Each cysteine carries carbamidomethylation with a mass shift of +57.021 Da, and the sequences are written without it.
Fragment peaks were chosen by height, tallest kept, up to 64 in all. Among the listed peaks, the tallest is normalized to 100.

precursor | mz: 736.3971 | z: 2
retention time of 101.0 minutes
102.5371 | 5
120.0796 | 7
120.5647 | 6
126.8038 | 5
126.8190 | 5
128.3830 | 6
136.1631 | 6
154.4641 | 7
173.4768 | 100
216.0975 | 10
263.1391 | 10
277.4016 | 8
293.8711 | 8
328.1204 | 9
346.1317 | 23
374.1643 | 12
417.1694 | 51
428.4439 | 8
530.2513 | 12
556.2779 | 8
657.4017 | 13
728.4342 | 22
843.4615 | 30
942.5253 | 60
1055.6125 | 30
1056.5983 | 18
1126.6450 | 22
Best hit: (+43.01)-SSQAIVDAALNALR
Confidence in the match: toss-up, 40%
Ions assigned: {"y6": 657.4017, "y7 +A": 728.4342, "y8 +D": 843.4615, "y9 +V": 942.5253, "y10 +I": 1055.6125, "y11 +A": 1126.6450, "b3 +(+43.01)-SSQ": 346.1317, "b4 +A": 417.1694, "b5 +I": 530.2513, "b3-H2O": 328.1204, "SQ internal": 216.0975}

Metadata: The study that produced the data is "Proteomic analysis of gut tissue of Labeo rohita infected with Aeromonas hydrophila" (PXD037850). Species: Labeo rohita. Proteomic comparison of intestine tissue of Labeo rohita (rohu) infected with Aeromonas hydrophila versus PBS-injected controls, sampled 48 hours after challenge. Label-free discovery proteomics on four pooled samples per group, with targeted SRM validation. The proteins were cleaved with trypsin. The fragmentation method was HCD, and the measurements were made on Orbitrap Fusion.